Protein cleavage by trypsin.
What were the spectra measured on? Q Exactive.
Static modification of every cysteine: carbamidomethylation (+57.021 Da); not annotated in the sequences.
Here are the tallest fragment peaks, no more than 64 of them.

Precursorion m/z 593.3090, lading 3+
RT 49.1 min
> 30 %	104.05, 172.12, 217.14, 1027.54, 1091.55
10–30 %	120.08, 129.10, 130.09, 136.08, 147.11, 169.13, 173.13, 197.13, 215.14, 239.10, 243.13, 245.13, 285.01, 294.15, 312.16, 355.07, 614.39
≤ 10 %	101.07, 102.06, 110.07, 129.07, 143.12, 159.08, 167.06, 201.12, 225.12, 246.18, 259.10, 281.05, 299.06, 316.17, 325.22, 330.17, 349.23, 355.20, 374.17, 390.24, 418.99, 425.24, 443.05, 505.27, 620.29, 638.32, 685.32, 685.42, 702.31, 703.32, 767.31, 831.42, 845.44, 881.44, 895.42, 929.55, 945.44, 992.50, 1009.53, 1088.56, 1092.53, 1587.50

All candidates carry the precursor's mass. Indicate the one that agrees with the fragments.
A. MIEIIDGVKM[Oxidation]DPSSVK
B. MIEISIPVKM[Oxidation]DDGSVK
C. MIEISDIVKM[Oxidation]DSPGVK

Candidate B, MIEISIPVKM[Oxidation]DDGSVK. Count the b and y ions that match: 4 for A, 10 for B and 4 for C.

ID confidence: very strong
Explained peaks: 102.06 = immonium E, 104.05 = immonium M, 129.10 = y1-H2O, 130.09 = y1-NH3, 147.11 = y1, 217.14 = a2, 245.13 = b2, 246.18 = y2, 312.16 = int(EIS-H2O), 325.22 = int(PVK), 330.17 = int(EIS), 374.17 = b3, 390.24 = y4, 505.27 = y5, 620.29 = y6, 702.31 = int(PVKM[Oxidation]DD), 703.32 = y7-CH4SO, 767.31 = y7, 831.42 = y8-CH4SO, 895.42 = y8, 1027.54 = y10-CH4SO, 1091.55 = y10